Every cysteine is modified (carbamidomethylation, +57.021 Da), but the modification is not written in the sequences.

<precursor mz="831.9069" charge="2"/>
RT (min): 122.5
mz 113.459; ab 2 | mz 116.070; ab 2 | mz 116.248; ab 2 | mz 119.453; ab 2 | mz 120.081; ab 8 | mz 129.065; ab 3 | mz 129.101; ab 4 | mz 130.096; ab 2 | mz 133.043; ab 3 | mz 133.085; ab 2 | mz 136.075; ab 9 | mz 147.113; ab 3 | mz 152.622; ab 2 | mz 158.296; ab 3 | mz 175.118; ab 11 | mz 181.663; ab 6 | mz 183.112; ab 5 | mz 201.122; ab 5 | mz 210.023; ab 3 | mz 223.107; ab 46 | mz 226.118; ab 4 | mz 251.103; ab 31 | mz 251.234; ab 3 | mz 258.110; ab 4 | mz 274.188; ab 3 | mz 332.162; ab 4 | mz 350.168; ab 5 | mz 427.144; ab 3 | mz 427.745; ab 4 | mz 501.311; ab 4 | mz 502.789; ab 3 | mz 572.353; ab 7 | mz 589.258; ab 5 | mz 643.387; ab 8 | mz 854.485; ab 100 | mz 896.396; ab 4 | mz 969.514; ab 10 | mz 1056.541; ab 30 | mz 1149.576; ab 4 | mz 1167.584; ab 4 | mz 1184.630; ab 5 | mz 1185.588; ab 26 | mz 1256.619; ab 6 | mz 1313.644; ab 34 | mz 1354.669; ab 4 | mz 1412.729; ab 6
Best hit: SYVGAESDPNAANLVR [very strong]
Modified residues: none | Precursor mass error: -1.0 ppm | Protein: Possible methyltransferase (Methylase) (Rv2622, I6XES4) | Location: 79-94 | Measured neutral mass: 1661.799 Da | Residues whose order the peaks leave open: S1-Y2, P9-N10, N13-L14
Labelled peaks: y1 = 175.12, y2 = 274.19, y4 = 501.31, y5 = 572.35, y6 = 643.39, y8 = 854.49, y8++ = 427.75, y9 = 969.51, y10 = 1056.54, y11 = 1185.59, y12 = 1256.62, y13 = 1313.64, y14 = 1412.73, b2 = 251.10, b3 = 350.17, y11-H2O = 1167.58, b3-H2O = 332.16, b6-H2O = 589.26, a2 = 223.11, internal GA = 129.07, internal GAE = 258.11, imm. Y = 136.08

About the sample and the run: The sample analysed here came from Mycobacterium tuberculosis H37Rv. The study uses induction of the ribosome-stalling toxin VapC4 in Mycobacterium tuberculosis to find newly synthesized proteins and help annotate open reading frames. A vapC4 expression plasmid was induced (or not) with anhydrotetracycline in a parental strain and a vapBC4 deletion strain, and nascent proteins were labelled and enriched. The proteins underwent trypsin digestion. Instrument: Orbitrap Eclipse.